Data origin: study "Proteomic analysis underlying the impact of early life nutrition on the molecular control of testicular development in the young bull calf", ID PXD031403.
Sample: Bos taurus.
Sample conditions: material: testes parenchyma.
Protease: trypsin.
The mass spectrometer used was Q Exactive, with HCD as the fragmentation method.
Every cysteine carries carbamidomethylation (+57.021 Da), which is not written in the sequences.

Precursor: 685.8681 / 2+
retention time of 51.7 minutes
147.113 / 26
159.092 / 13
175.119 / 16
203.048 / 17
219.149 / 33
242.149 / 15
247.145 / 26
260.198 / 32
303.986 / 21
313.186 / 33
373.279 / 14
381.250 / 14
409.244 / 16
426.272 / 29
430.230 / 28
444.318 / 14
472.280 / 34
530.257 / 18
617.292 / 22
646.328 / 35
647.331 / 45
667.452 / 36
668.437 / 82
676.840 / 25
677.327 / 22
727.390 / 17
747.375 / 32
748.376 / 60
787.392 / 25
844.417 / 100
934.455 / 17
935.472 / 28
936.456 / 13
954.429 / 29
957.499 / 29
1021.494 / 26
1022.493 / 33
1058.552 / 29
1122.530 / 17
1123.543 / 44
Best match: LAQTLGGLSPEER 99%
Error: +1.1 ppm | Intensity explained: 23% | Neutral mass: 1369.722 Da
Fragment ions: 175.119 [y(1)], 313.186 [b(3)], 530.257 [y(4)], 617.292 [y(5)], 787.392 [y(7)], 844.417 [y(8)], 957.499 [y(9)], 1058.552 [y(10)]